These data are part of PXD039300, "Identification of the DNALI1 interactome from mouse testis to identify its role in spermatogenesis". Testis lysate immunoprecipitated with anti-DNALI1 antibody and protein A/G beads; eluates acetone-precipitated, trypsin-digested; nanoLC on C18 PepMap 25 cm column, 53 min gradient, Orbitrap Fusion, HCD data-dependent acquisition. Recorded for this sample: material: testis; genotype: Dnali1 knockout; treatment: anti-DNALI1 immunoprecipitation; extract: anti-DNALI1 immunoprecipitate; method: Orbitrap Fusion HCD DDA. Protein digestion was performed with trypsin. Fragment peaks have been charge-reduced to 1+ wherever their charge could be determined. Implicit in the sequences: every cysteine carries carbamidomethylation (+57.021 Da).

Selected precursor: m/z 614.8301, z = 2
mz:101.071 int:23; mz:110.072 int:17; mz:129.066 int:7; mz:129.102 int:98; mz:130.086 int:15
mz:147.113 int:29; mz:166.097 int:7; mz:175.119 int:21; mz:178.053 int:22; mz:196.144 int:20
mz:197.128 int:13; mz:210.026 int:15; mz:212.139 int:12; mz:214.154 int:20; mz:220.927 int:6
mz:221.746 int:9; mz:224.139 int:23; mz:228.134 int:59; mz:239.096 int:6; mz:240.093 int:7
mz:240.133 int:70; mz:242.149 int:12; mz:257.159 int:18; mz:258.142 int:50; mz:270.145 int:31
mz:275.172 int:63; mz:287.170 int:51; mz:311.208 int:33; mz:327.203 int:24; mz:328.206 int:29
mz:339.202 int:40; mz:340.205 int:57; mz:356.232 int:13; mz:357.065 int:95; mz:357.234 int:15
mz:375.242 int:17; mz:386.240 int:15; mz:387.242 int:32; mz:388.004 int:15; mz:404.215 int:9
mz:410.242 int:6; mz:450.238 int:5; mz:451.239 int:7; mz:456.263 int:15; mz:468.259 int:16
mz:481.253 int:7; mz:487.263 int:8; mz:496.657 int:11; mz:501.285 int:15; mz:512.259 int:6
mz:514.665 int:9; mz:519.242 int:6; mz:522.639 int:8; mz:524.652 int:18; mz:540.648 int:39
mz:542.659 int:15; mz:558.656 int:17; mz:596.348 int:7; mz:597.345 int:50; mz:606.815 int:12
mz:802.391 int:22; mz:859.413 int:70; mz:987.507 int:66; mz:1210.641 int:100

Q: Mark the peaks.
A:
a1 101.071
y1-H2O 129.102
y1-NH3 130.086
y1 147.113
a2 214.154
b2-H2O 224.139
b2 242.149
y2-H2O 258.142
y3 404.215
b4-NH3 410.242
y4 519.242
y7 802.391
y8 859.413
y9 987.507

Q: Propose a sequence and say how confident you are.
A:
  QLKGPVSDQEK, probability 0.95

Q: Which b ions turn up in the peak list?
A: b2.

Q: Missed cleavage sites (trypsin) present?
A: 1, after K3.

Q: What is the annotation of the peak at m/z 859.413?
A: That's y8 at m/z 859.413, in other words the last 8 residues (GPVSDQEK), charge 1+.

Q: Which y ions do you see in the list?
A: y1, y3, y4, y7, y8 and y9.